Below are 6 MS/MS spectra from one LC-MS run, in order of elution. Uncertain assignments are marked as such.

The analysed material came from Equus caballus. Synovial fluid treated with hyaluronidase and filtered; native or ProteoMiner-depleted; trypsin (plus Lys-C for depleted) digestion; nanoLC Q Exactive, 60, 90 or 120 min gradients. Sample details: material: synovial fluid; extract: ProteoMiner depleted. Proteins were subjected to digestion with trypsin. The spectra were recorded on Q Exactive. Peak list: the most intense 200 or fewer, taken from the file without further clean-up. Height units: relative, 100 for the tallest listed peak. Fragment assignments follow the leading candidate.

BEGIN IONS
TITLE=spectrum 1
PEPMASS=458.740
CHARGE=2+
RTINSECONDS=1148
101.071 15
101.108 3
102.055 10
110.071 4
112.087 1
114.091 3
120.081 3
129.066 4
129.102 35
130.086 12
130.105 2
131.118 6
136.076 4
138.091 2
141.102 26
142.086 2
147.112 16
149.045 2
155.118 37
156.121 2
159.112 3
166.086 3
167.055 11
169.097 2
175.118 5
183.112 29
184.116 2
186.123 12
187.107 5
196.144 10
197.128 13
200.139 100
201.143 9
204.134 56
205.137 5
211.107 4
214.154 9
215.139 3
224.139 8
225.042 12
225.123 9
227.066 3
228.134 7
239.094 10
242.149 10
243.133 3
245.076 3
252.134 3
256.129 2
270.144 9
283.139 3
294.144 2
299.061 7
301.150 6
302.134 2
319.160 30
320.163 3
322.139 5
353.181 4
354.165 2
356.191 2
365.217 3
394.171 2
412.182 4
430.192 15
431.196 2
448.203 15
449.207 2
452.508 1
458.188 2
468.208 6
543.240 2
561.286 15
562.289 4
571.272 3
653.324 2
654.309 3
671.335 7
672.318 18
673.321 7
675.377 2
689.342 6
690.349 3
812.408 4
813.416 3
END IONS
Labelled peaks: 147.112 is y1 | 204.134 is y2 | 319.160 is y3 | 448.203 is y4 | 561.286 is y5 | 689.342 is y6 | 228.134 is b2 | 356.191 is b3 | 129.102 is y1-H2O | 130.086 is y1-NH3 | 186.123 is y2-H2O | 187.107 is y2-NH3 | 301.150 is y3-H2O | 302.134 is y3-NH3 | 430.192 is y4-H2O | 671.335 is y6-H2O | 672.318 is y6-NH3 | 211.107 is b2-NH3 | 200.139 is a2 | 214.154 is internal IQ-CO | 215.139 is internal LE-CO | 225.123 is internal LE-H2O | 227.066 is internal ED-H2O | 242.149 is internal IQ | 243.133 is internal LE | 245.076 is internal ED | 101.071 is Q immonium | 101.108 is K immonium | 102.055 is E immonium | 130.105 is y1-H2O 13C | 201.143 is a2 13C | 205.137 is y2 13C | 320.163 is y3 13C | 431.196 is y4-H2O 13C | 449.207 is y4 13C | 562.289 is y5 13C | 673.321 is y6-NH3 13C | 690.349 is y6 13C
Candidates, best first: {"NIQLEDGK": 0.85, "NLQLEDGK": 0.10}
These differ only by I and L, which have the same mass.

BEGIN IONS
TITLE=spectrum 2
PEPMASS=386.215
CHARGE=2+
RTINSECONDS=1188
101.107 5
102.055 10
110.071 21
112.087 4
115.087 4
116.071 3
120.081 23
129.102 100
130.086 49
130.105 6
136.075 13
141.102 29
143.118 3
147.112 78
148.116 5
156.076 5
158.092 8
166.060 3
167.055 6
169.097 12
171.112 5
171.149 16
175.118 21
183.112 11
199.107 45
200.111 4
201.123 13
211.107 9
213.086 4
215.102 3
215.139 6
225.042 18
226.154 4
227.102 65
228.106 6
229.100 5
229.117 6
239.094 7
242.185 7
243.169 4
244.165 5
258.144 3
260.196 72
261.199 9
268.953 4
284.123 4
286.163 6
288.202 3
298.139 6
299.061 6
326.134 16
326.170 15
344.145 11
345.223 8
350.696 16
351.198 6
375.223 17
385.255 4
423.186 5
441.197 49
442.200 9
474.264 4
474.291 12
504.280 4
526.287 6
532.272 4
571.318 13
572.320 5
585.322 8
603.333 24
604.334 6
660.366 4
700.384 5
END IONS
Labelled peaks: 147.112 is y1 | 260.196 is y2 | 375.223 is y3 | 474.291 is y4 | 603.333 is y5 | 700.384 is y6 | 350.696 is y6++ | 169.097 is b2 | 298.139 is b3 | 129.102 is y1-H2O | 130.086 is y1-NH3 | 242.185 is y2-H2O | 243.169 is y2-NH3 | 585.322 is y5-H2O | 141.102 is a2 | 326.134 is internal EVD-H2O | 326.170 is internal PEV | 344.145 is internal EVD | 441.197 is internal PEVD | 101.107 is K immonium | 102.055 is E immonium | 130.105 is y1-H2O 13C | 148.116 is y1 13C | 261.199 is y2 13C | 351.198 is y6++ 13C | 442.200 is internal PEVD 13C | 604.334 is y5 13C
Candidates, best first: {"APEVDLK": 0.50, "APEVDIK": 0.50}
These differ only by I and L, which have the same mass.

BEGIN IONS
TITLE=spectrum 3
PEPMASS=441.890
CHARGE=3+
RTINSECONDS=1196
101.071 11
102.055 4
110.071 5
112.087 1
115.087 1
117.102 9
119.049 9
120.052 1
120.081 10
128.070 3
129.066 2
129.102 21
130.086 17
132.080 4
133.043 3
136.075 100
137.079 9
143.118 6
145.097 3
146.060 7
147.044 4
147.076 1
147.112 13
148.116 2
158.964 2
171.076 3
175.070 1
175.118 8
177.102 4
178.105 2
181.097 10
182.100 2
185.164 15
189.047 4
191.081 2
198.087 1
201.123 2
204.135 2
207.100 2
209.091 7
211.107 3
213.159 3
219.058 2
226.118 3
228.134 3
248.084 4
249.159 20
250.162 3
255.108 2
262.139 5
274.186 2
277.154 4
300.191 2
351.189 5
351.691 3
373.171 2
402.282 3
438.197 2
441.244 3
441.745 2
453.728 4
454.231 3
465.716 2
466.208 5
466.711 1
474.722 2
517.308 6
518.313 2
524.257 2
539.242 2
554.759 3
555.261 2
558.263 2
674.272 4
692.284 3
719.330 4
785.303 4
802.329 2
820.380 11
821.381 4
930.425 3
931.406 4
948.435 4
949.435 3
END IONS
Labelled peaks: 147.112 is y1 | 262.139 is y2 | 719.330 is y6 | 820.380 is y7 | 948.435 is y8 | 474.722 is y8++ | 524.257 is y9++ | 277.154 is b2 | 129.102 is y1-H2O | 130.086 is y1-NH3 | 373.171 is y3-H2O | 930.425 is y8-H2O | 931.406 is y8-NH3 | 465.716 is y8-H2O++ | 466.208 is y8-NH3++ | 249.159 is a2 | 185.164 is internal LV-CO | 213.159 is internal LV | 228.134 is internal VQ | 101.071 is Q immonium | 102.055 is E immonium | 112.087 is R-NH3 immonium | 136.075 is Y immonium | 137.079 is Y immonium 13C | 148.116 is y1 13C | 250.162 is a2 13C | 466.711 is y8-NH3++ 13C | 821.381 is y7 13C | 949.435 is y8 13C
Candidates, best first: {"YLVQTGRDEDK": 0.99}

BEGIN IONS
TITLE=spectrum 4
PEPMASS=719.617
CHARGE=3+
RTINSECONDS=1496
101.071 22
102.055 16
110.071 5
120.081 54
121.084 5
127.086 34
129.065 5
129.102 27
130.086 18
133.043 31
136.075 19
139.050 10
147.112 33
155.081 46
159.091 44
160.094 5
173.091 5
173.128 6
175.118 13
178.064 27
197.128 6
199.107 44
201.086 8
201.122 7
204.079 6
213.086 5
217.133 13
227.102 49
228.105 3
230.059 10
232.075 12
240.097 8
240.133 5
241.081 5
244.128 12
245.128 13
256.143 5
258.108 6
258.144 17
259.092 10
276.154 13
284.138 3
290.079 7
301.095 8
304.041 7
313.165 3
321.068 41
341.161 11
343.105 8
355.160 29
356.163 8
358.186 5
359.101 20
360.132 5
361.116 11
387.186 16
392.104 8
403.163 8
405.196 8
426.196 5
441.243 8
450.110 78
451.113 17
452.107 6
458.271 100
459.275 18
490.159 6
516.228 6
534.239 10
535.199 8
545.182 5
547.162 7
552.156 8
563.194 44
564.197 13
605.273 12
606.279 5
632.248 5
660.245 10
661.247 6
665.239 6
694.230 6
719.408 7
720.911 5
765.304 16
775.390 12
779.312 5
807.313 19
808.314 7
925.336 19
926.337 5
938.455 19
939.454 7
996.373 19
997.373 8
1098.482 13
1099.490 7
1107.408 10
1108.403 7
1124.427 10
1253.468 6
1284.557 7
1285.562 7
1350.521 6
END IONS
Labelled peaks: 147.112 is y1 | 276.154 is y2 | 405.196 is y3 | 534.239 is y4 | 605.273 is y5 | 765.304 is y6 | 925.336 is y7 | 996.373 is y8 | 1124.427 is y9 | 1253.468 is y10 | 1350.521 is y11 | 321.068 is b2 | 450.110 is b3 | 563.194 is b4 | 660.245 is b5 | 807.313 is b6 | 129.102 is y1-H2O | 130.086 is y1-NH3 | 258.144 is y2-H2O | 387.186 is y3-H2O | 516.228 is y4-H2O | 1107.408 is y9-NH3 | 545.182 is b4-H2O | 133.043 is a1 | 535.199 is a4 | 632.248 is a5 | 343.105 is internal C[+57.0215]AE-H2O | 355.160 is internal PEQ | 360.132 is internal QAC[+57.0215] | 361.116 is internal C[+57.0215]AE | 392.104 is internal AC[+57.0215]C[+57.0215] | 403.163 is internal C[+57.0215]EL | 426.196 is internal PEQA | 490.159 is internal C[+57.0215]AEE | 101.071 is Q immonium | 102.055 is E immonium | 120.081 is F immonium | 121.084 is F immonium 13C | 356.163 is internal PEQ 13C | 451.113 is b3 13C | 564.197 is b4 13C | 606.279 is y5 13C | 661.247 is b5 13C | 808.314 is b6 13C | 926.337 is y7 13C | 997.373 is y8 13C | 1108.403 is y9-NH3 13C
Candidates, best first: {"C[+57.0215]C[+57.0215]ELPFPEQAC[+57.0215]C[+57.0215]AEEEK": 0.99}
Probably mixed in: GPWC[+57.0215]YTTDPSVR (2+, m/z 719.82): 155.081 is b2 | 175.118 is y1 | 341.161 is b3 | 458.271 is y4 | 775.390 is y7 | 938.455 is y8 | 1098.482 is y9 | 1284.557 is y10

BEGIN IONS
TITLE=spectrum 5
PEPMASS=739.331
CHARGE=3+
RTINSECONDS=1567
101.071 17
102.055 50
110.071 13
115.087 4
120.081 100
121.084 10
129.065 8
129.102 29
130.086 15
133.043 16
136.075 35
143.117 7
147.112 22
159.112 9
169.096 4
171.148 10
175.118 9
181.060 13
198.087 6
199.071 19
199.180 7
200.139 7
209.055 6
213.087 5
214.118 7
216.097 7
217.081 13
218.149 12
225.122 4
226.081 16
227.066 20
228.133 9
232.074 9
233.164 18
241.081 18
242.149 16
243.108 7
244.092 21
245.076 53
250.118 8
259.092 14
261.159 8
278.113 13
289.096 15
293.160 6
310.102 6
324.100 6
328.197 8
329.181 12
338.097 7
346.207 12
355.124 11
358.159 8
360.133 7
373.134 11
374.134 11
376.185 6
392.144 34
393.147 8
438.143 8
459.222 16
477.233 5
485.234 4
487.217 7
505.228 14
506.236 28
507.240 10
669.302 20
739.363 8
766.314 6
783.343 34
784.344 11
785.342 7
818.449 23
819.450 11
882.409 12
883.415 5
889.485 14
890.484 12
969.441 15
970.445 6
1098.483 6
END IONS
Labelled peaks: 147.112 is y1 | 218.149 is y2 | 346.207 is y3 | 506.236 is y4 | 669.302 is y5 | 783.343 is y6 | 882.409 is y7 | 969.441 is y8 | 1098.483 is y9 | 245.076 is b2 | 392.144 is b3 | 505.228 is b4 | 129.102 is y1-H2O | 130.086 is y1-NH3 | 200.139 is y2-H2O | 328.197 is y3-H2O | 329.181 is y3-NH3 | 766.314 is y6-NH3 | 227.066 is b2-H2O | 374.134 is b3-H2O | 487.217 is b4-H2O | 102.055 is a1 | 217.081 is a2 | 477.233 is a4 | 214.118 is internal VN | 216.097 is internal NE-CO | 226.081 is internal NE-H2O | 233.164 is internal FI-CO | 241.081 is internal EE-H2O | 242.149 is internal LQ | 243.108 is internal QN | 244.092 is internal NE | 250.118 is internal NY-CO | 259.092 is internal EE | 261.159 is internal FI | 278.113 is internal NY | 289.096 is internal C[+57.0215]Q | 324.100 is internal YC[+57.0215] | 355.124 is internal NEE-H2O | 360.133 is internal C[+57.0215]QA | 373.134 is internal NEE | 376.185 is internal DFI | 438.143 is internal NYC[+57.0215] | 485.234 is internal LQNE | 101.071 is Q immonium | 120.081 is F immonium | 133.043 is C(cam) immonium | 136.075 is Y immonium | 121.084 is F immonium 13C | 393.147 is b3 13C | 507.240 is y4 13C | 784.344 is y6 13C | 785.342 is y6 13C2 | 883.415 is y7 13C | 970.445 is y8 13C
Candidates, best first: {"EDFILQNEEESVNYC[+57.0215]QAK": 0.99}

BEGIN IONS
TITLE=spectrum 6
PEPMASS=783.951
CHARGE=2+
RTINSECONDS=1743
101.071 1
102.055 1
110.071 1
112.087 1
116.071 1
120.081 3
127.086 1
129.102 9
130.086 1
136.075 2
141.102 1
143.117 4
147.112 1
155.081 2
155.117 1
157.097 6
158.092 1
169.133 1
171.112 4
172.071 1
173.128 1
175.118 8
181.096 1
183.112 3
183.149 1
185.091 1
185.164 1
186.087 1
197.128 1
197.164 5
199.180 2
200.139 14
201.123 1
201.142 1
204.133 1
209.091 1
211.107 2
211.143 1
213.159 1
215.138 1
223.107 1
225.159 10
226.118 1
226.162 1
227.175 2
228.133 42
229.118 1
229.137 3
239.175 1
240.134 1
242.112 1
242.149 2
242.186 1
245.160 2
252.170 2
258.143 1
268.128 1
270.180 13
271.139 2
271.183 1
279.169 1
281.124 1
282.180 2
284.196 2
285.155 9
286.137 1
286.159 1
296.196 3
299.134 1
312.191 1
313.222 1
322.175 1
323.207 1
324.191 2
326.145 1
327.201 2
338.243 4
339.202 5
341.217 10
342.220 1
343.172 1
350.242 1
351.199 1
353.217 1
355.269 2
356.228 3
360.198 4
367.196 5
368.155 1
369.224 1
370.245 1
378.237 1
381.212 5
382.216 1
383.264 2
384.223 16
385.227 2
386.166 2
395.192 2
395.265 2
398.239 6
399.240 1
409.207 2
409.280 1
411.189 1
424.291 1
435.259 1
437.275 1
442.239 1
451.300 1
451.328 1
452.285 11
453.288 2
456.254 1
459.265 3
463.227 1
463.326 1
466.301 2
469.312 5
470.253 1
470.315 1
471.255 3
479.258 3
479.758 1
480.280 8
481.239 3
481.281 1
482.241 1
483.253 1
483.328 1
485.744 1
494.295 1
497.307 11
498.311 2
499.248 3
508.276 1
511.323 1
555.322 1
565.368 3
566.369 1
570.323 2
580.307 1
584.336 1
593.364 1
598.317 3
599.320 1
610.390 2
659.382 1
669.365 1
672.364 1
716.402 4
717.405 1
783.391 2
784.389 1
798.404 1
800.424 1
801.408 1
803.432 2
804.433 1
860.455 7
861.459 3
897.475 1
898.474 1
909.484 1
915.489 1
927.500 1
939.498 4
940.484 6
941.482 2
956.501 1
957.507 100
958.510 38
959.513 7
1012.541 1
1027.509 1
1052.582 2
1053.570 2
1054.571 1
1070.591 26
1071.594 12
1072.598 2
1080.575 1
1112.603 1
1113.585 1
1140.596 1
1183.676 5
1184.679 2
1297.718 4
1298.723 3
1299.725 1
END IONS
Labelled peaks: 175.118 is y1 | 360.198 is y3 | 459.265 is y4 | 659.382 is y6 | 716.402 is y7 | 803.432 is y8 | 860.455 is y9 | 957.507 is y10 | 479.258 is y10++ | 1070.591 is y11 | 1183.676 is y12 | 1297.718 is y13 | 157.097 is b2 | 270.180 is b3 | 384.223 is b4 | 497.307 is b5 | 610.390 is b6 | 158.092 is y1-NH3 | 343.172 is y3-NH3 | 442.239 is y4-NH3 | 555.322 is y5-NH3 | 939.498 is y10-H2O | 940.484 is y10-NH3 | 470.253 is y10-H2O++ | 1052.582 is y11-H2O | 1053.570 is y11-NH3 | 252.170 is b3-H2O | 367.196 is b4-NH3 | 480.280 is b5-NH3 | 593.364 is b6-NH3 | 129.102 is a2 | 242.186 is a3 | 356.228 is a4 | 469.312 is a5 | 127.086 is internal PG-CO | 155.081 is internal PG | 173.128 is internal SL-CO | 183.112 is internal SL-H2O | 183.149 is internal LP-CO | 185.164 is internal VI-CO | 186.087 is internal GQ | 199.180 is internal IL-CO | 200.139 is internal IN-CO | 201.123 is internal SL | 211.143 is internal LP | 213.159 is internal VI | 227.175 is internal IL | 228.133 is internal IN | 240.134 is internal GSL-H2O | 242.112 is internal PGS | 258.143 is internal GSL | 285.155 is internal VGQ | 299.134 is internal PGSG | 327.201 is internal VIN | 341.217 is internal INI | 386.166 is internal PGSGS | 398.239 is internal LVGQ | 499.248 is internal PGSGSL | 101.071 is Q immonium | 112.087 is R-NH3 immonium | 201.142 is internal IN-CO 13C | 229.137 is internal IN 13C | 271.183 is b3 13C | 286.159 is internal VGQ 13C | 342.220 is internal INI 13C | 385.227 is b4 13C | 399.240 is internal LVGQ 13C | 470.315 is a5 13C | 479.758 is y10++ 13C | 481.281 is b5-NH3 13C | 498.311 is b5 13C | 717.405 is y7 13C | 804.433 is y8 13C | 861.459 is y9 13C | 941.482 is y10-NH3 13C | 958.510 is y10 13C | 959.513 is y10 13C2 | 1054.571 is y11-NH3 13C | 1071.594 is y11 13C | 1072.598 is y11 13C2 | 1184.679 is y12 13C | 1298.723 is y13 13C | 1299.725 is y13 13C2
Candidates, best first: {"GVINILPGSGSLVGQR": 0.99}
Probably mixed in: DTLTSRPAQGIVTTLENVSPPR (3+, m/z 784.76): 369.224 is y3 | 456.254 is y4 | 669.365 is y6 | 798.404 is y7 | 1012.541 is y9 | 1027.509 is b10 | 1113.585 is y10 | 1140.596 is b11